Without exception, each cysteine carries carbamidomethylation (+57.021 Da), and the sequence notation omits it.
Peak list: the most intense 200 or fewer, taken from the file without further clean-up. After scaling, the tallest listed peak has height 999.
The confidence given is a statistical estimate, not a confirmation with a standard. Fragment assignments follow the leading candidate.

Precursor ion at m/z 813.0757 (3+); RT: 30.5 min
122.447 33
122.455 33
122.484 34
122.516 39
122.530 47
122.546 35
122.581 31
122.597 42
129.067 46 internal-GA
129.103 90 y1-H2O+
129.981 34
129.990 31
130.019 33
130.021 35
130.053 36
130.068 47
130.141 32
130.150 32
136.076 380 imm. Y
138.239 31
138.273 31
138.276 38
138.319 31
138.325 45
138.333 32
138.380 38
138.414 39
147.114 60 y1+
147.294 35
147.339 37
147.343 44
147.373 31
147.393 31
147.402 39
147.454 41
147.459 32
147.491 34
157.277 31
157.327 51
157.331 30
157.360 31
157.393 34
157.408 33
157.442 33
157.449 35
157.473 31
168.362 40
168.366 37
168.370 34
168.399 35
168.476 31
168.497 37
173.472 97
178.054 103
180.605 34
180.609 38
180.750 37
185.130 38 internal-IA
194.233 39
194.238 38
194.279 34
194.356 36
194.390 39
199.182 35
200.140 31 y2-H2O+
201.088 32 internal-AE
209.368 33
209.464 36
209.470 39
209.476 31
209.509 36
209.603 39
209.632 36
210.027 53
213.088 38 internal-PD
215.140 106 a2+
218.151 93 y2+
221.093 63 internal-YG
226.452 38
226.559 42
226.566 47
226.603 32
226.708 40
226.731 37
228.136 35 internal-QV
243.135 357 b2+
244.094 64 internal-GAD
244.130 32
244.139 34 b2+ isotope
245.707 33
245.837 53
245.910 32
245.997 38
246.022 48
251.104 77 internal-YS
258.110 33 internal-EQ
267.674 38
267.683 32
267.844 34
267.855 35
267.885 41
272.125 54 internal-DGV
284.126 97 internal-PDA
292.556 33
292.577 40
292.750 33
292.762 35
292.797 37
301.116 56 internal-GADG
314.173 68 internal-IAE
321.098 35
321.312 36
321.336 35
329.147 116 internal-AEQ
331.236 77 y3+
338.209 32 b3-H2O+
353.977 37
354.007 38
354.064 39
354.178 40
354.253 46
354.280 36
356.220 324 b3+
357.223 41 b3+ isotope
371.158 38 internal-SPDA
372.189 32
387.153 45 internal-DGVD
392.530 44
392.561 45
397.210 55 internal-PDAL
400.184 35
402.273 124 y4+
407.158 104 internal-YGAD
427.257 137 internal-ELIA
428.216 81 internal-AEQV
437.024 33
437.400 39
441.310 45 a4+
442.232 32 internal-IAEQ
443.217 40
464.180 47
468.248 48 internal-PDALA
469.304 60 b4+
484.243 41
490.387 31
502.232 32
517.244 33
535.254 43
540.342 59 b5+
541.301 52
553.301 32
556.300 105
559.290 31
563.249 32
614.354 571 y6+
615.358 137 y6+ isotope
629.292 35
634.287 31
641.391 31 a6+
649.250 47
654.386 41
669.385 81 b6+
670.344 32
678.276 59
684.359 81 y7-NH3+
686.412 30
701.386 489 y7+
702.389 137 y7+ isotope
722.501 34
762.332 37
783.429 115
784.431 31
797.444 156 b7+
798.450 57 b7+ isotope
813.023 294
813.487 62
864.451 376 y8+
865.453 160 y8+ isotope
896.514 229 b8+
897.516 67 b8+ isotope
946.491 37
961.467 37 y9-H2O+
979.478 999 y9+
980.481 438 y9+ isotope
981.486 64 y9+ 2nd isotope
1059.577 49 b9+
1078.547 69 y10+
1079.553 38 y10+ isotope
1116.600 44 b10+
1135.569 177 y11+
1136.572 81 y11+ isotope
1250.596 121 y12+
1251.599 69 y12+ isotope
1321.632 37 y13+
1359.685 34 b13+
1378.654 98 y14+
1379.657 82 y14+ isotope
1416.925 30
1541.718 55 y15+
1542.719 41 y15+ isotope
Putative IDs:
1. IELIAEQVYGADGVDYSPDALAK, very high, 99%
PTMs: none
Error: -0.3 ppm
Matched intensity: 61%
Cleavages seen: 20 of 22
Organism: Kuenenia stuttgartiensis

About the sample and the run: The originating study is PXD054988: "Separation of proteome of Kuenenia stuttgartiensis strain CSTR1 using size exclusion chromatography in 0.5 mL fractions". Sample species: Candidatus Kuenenia stuttgartensis. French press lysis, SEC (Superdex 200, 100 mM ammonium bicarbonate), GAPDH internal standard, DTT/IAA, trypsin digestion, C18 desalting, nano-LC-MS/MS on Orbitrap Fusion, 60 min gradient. Conditions of this sample: run type: fraction series; strain: CSTR1; material: cell extract; extract: size exclusion fraction F4 (0.5 mL); fraction: F4. Protein cleavage by trypsin. Instrument: Orbitrap Fusion, HCD.